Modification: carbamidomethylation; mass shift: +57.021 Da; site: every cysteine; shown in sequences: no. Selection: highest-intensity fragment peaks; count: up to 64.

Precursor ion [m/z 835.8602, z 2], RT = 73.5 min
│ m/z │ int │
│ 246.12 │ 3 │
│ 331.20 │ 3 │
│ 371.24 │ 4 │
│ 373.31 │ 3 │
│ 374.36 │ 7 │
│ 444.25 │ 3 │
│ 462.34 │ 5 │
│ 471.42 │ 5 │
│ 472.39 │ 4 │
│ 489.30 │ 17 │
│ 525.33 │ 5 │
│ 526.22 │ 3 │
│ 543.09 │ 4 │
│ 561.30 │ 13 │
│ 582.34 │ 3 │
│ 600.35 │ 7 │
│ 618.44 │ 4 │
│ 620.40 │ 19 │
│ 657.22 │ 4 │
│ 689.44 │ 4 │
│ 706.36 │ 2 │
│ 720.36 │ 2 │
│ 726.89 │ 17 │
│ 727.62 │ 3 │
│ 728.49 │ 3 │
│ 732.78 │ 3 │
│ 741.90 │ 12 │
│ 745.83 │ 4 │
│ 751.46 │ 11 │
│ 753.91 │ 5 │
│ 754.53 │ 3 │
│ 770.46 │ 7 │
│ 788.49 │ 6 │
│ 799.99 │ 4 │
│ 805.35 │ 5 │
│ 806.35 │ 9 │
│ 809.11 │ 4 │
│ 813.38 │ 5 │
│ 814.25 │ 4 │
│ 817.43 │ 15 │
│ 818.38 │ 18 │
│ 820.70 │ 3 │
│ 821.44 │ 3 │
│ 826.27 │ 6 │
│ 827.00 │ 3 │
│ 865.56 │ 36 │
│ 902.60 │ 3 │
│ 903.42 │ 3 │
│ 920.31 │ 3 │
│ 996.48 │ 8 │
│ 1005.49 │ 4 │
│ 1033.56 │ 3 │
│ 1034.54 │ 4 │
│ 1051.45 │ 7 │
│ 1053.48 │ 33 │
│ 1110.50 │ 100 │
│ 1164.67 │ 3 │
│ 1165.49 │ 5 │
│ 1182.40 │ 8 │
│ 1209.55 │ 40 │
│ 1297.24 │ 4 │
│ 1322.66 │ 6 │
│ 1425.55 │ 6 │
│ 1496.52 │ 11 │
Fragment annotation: {"246.12": "y2+ +AR", "374.36": "y3+ +Q", "489.30": "y4+ +D", "620.40": "y5+ +M", "751.46": "y6+ +M", "865.56": "y7+ +N", "996.48": "y8+ +M", "1053.48": "y9+ +G", "1110.50": "y10+ +G", "1209.55": "y11+ +V", "1322.66": "y12+ +I", "741.90": "y13++ +C", "462.34": "b4+", "561.30": "b5+ +V", "618.44": "b6+ +G", "806.35": "b8+ +GM", "920.31": "b9+ +N", "1051.45": "b10+ +M", "1182.40": "b11+ +M", "1425.55": "b13+ +DQ", "1496.52": "b14+ +A", "331.20": "b3-H2O+", "444.25": "b4-H2O+", "600.35": "b6-H2O+", "788.49": "b8-H2O+", "903.42": "b9-NH3+", "1033.56": "b10-H2O+", "1034.54": "b10-NH3+", "1164.67": "b11-H2O+", "1165.49": "b11-NH3+", "827.00": "precursor-H2O++"}
Call: STCIVGGMNMMDQAR
Confidence: very high
Modified residues: only the fixed ones
Chemical formula: C64H111N21O23S4
Calculated mass: 1669.7045 Da
Precursor error: +0.8 ppm
Bonds covered: 13 of 14
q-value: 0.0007
Species: Saccharomyces cerevisiae

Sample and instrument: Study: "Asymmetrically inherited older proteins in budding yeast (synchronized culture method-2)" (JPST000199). Source organism: Saccharomyces cerevisiae. The study seeks yeast proteins whose older copies are preferentially retained by mother cells at division, which may contribute to replicative aging. Virgin G1 cells were grown through one synchronized cycle while newly synthesized proteins were labelled with stable-isotope amino acids; mother and daughter cells were then separated and their proteomes analysed in three datasets, each fractionated. Sample conditions: run type: fraction series; material: mother cells; time: one synchronized cell cycle from virgin G1 cells; fraction: 9. The peptides result from digestion with trypsin. Instrument of acquisition: LTQ Orbitrap. Fragments were measured at unit resolution, so match them within 0.5 m/z.